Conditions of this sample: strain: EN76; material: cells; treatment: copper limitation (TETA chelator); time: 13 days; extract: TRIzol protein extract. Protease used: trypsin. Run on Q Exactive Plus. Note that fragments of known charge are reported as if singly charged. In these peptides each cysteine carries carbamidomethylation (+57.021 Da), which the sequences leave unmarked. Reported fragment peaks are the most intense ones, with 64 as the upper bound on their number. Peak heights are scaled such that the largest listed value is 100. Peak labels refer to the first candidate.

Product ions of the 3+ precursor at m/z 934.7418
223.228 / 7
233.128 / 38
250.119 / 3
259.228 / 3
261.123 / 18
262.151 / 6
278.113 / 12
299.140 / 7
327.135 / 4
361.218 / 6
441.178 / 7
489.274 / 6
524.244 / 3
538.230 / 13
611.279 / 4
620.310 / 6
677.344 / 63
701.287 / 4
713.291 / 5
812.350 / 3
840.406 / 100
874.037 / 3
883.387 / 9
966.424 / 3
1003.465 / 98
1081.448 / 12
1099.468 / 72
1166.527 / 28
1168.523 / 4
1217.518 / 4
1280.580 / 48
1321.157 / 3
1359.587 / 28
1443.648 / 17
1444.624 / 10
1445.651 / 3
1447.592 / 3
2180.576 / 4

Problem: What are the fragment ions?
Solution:
y7+ 840.406
y8+ 1003.465
b11+ 1099.468
y6+ 677.344
y10+ 1280.580
internal PY-CO 233.128
b13+ 1359.587
y9+ 1166.527
internal PY 261.123
y11+ 1443.648
internal PYYN 538.230
b11-H2O+ 1081.448
internal YN 278.113
b9+ 883.387
internal YYN 441.178
internal YY-CO 299.140
y4+ 489.274
y2+ 262.151
y5+ 620.310
y3+ 361.218
b6+ 611.279
internal YY 327.135
b10-H2O+ 966.424
b8+ 812.350
b5+ 524.244
internal YN-CO 250.119

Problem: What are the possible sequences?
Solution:
1) GTVEHSSNATDPYYNYYYGMQVSR (near certain)

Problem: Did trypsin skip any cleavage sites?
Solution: None.

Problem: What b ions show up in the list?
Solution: b5, b6, b8, b9, b11 and b13.